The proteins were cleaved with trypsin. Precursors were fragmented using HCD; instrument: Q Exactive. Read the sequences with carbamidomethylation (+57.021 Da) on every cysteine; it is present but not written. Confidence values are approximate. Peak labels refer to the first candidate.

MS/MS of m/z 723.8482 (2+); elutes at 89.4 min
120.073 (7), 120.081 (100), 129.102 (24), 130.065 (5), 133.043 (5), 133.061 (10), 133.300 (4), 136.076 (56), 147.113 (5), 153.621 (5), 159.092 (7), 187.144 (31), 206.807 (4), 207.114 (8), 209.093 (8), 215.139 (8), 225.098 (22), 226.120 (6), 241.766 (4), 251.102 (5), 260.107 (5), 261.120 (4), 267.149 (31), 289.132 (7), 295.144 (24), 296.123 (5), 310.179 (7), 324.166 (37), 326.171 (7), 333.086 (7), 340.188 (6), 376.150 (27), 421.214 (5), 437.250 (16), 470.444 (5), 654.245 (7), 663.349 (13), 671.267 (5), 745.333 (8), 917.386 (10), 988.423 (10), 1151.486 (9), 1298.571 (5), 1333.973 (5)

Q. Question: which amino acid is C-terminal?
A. Asparagine (N)

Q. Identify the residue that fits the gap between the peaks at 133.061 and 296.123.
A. The spacing comes out at 163.062. That corresponds to tyrosine (Y), residue mass 163.063.

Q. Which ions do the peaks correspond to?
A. y1 +N (133.061) | y2 +Y (296.123) | y5 +PYD (671.267) | b2 +SH (225.098) | b3 +V (324.166) | b4 +L (437.250) | b6 +PE (663.349) | y5-NH3 (654.245) | int. LPE (340.188) | int. PYD (376.150) | immonium Y (136.076)

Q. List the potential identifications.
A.
* SHVLPELPYDYN (confidence 0.99)